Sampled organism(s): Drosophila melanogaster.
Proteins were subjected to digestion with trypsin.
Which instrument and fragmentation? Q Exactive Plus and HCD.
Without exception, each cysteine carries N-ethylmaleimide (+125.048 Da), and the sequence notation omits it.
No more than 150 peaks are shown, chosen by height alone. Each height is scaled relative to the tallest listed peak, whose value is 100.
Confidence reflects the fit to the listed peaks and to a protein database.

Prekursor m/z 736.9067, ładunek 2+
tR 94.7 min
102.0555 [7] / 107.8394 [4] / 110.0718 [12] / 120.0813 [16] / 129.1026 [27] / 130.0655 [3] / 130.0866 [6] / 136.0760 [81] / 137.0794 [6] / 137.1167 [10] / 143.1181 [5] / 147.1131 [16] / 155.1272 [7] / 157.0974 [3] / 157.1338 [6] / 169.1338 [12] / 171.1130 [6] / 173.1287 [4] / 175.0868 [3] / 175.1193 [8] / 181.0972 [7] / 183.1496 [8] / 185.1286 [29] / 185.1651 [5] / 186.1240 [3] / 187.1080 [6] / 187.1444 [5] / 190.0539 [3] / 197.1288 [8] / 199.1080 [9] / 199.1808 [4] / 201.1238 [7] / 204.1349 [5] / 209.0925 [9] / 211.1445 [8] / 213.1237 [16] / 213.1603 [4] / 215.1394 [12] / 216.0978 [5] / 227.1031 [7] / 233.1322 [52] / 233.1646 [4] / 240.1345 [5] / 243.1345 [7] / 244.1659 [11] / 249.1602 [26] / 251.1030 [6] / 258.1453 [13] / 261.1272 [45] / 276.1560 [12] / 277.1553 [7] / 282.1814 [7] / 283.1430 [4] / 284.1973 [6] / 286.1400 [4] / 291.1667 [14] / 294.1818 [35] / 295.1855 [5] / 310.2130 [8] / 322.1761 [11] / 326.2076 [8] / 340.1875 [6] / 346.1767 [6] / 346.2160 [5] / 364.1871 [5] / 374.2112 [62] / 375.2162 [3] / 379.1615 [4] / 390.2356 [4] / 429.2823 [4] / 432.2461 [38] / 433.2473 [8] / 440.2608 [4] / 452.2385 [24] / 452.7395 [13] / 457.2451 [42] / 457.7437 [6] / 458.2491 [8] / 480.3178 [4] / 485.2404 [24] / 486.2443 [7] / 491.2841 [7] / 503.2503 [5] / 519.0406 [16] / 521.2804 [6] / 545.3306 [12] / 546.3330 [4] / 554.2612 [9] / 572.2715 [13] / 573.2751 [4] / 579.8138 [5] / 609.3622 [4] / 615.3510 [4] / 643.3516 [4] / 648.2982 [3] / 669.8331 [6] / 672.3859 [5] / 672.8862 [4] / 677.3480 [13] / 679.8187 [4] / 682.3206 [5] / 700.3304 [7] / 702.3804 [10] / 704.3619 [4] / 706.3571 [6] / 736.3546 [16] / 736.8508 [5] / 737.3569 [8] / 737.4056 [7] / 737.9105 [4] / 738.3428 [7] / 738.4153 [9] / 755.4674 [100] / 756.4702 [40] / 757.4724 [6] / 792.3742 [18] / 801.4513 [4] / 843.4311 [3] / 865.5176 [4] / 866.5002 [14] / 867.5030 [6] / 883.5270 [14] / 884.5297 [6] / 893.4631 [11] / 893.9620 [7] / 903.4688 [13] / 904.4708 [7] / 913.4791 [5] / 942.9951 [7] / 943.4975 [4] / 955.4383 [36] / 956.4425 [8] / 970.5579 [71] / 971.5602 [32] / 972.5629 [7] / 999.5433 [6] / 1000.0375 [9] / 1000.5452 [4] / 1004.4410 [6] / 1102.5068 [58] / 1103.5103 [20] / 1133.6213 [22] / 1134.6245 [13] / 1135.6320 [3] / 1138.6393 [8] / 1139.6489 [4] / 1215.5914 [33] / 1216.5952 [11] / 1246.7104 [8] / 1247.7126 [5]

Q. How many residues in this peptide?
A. Length: 13 residues.

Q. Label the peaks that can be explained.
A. y1 = 147.11, y2 = 276.16, y4 = 432.25, y5 = 545.33, y7 = 755.47, y8 = 883.53, y9 = 970.56, y10 = 1133.62, y11 = 1246.71, y12++ = 672.39, b2 = 227.10, b3 = 340.19, b4 = 503.25, y1-H2O = 129.10, y1-NH3 = 130.09, y2-H2O = 258.15, y8-H2O = 865.52, y8-NH3 = 866.50, b2-H2O = 209.09, b3-H2O = 322.18, b4-H2O = 485.24, b5-H2O = 572.27, b6-H2O = 700.33, a1 = 102.06, a2 = 199.11, int LIG = 284.20, int GVE = 286.14, int LYS-H2O = 346.18, int LYS = 364.19, int PLY = 374.21, int YSQ = 379.16, int PLIGV = 480.32, int PLIGVE = 609.36, Imm-Y = 136.08, Imm-Y iso1 = 137.08, int PLY iso1 = 375.22, y4 iso1 = 433.25, b4-H2O iso1 = 486.24, y5 iso1 = 546.33, b5-H2O iso1 = 573.28, y12++ iso1 = 672.89, y7 iso1 = 756.47, y7 iso2 = 757.47, y8-NH3 iso1 = 867.50, y8 iso1 = 884.53, y9 iso1 = 971.56, y9 iso2 = 972.56, y10 iso1 = 1134.62, y10 iso2 = 1135.63, y11 iso1 = 1247.71

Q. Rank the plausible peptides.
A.
* EPLYSQPLIGVEK | 99%

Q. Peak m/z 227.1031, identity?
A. m/z 227.1031 represents b2, namely the first 2 residues (EP), charge 1+.

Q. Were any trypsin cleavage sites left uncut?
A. None were missed.